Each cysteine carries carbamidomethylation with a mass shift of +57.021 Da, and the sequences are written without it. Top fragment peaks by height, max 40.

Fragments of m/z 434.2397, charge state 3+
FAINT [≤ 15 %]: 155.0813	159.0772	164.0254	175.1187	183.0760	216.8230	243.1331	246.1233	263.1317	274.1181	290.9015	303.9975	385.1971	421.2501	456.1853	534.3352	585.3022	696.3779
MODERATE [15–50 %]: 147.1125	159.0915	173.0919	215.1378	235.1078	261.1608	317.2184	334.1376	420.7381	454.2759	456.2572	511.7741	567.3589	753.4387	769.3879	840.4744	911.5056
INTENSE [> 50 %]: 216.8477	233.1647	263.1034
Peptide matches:
1. FLEASWLHGLK | secure, 99%
Modifications: none
Chemical formula: C63H93N15O15
Calculated monoisotopic mass: 1299.6976 Da
Mass error: -0.2 ppm
Matched intensity: 55%
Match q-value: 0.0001
Species: Bos taurus
Stretches of unproven order: F1-L2, G9-L10
Identified fragments:
y1: 147.1125
y3: 317.2184
y4: 454.2759
y5: 567.3589
y6: 753.4387
y7: 840.4744
y7^2+: 420.7381
y8: 911.5056
y8^2+: 456.2572
b2: 261.1608
y9-H2O^2+: 511.7741
a2: 233.1647
int. AS: 159.0772
int. LE-CO: 215.1378
int. LE: 243.1331
int. SW-CO: 246.1233
int. SW: 274.1181
Imm-W: 159.0915

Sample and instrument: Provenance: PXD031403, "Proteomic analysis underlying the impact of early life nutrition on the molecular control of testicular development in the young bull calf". Taxon: Bos taurus. Sample details: material: testes parenchyma. Proteins were cut into peptides with trypsin. Measured on Q Exactive (HCD).